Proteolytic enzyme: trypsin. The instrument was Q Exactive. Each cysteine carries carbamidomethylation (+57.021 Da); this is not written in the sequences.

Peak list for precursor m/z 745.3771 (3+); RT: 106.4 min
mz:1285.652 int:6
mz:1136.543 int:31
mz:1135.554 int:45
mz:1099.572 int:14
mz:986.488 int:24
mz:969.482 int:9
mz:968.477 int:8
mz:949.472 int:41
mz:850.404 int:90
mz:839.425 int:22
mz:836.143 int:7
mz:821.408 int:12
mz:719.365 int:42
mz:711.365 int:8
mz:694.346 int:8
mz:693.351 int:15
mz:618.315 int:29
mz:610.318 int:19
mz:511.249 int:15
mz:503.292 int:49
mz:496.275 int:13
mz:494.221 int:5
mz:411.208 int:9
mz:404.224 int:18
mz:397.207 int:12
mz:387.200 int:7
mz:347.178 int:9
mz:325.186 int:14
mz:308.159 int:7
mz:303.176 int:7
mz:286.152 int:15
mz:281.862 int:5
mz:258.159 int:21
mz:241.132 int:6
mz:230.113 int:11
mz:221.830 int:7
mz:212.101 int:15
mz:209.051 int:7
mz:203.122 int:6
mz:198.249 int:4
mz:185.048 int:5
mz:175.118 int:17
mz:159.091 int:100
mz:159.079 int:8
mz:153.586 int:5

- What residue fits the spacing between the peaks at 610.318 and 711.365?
  The gap is 101.047, which matches threonine (T), residue mass 101.048.

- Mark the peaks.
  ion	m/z
y1 +R	175.118
y2 +Q	303.176
y3 +T	404.224
y4 +V	503.292
y5 +D	618.315
y6 +T	719.365
y7 +M	850.404
y8 +V	949.472
y9 +W	1135.554
b2 +NP	212.101
b3 +L	325.186
b5 +GE	511.249
b6 +V	610.318
b7 +T	711.365
b8 +Q	839.425
b9 +F	986.488
b10 +I	1099.572
b11 +W	1285.652
y2-NH3	286.152
y3-NH3	387.200
b3-NH3	308.159
b5-NH3	494.221
b7-H2O	693.351
b7-NH3	694.346
b8-H2O	821.408
b9-H2O	968.477
int(TQ)	230.113
int(PLGE)	397.207
int(PLGEV)	496.275
W immonium	159.091
b9-H2O M+1	969.482

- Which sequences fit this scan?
  NPLGEVTQFIWVMTDVTQR (confidence 99%)

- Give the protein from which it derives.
  histidine kinase (NITMOv2_0173, A0A0K2G6N9), residues 129 to 147.

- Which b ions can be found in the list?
  b2, b3, b5, b6, b7, b8, b9, b10 and b11.

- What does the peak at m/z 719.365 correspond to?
  At m/z 719.365 the ion is y6, which denotes the last 6 residues (TDVTQR), charge 1+.

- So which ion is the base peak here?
  That's W immonium at m/z 159.091, in other words the immonium ion of tryptophan.